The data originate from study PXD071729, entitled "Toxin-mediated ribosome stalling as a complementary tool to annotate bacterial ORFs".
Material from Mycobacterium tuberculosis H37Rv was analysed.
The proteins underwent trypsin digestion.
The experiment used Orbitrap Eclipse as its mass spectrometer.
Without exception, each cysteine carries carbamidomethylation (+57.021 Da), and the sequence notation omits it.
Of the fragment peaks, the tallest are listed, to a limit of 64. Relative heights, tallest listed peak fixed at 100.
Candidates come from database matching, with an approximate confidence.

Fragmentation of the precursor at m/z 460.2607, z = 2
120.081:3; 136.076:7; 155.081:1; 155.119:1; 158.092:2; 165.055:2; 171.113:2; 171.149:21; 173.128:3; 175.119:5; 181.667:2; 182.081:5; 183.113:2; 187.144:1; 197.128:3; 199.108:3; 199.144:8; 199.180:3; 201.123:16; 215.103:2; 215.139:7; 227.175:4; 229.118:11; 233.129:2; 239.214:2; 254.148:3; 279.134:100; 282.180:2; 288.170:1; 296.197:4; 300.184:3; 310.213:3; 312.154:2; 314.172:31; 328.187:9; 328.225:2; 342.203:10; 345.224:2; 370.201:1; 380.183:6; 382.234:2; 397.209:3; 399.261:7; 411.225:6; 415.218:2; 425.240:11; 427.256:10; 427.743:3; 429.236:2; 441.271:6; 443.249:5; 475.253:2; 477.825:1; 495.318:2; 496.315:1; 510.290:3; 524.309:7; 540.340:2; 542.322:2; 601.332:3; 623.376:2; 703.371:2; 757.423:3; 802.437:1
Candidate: VVDLLTPY
Est. probability: 99%
Modified residues: none
Error: +0.7 ppm
Explained intensity: 76%
Bond coverage: 6 of 7
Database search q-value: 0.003
Species: Mycobacterium tuberculosis
Specificity: one end was not made by the enzyme
Order not shown by the fragments: none
Matched peaks:
279.134,y2+
314.172,b3+
171.149,a2+
201.123,int(DL-CO)
229.118,int(DL)
342.203,int(DLL)
427.256,b4+
328.187,int(VDL)
199.144,b2+
399.261,a4+
215.139,int(LT)
136.076,imm(Y)
441.271,int(VDLL)
380.183,y3+
443.249,int(DLLT)
182.081,y1+
227.175,int(LL)
197.128,int(LT-H2O)
199.108,int(TP)
310.213,int(LLT-H2O)
199.180,int(LL-CO)
623.376,b6-H2O+
475.253,y4-H2O+
540.340,b5+
328.225,int(LLT)
215.103,int(VD)
703.371,y6-H2O+
171.113,int(TP-CO)
187.144,int(LT-CO)
802.437,y7-H2O+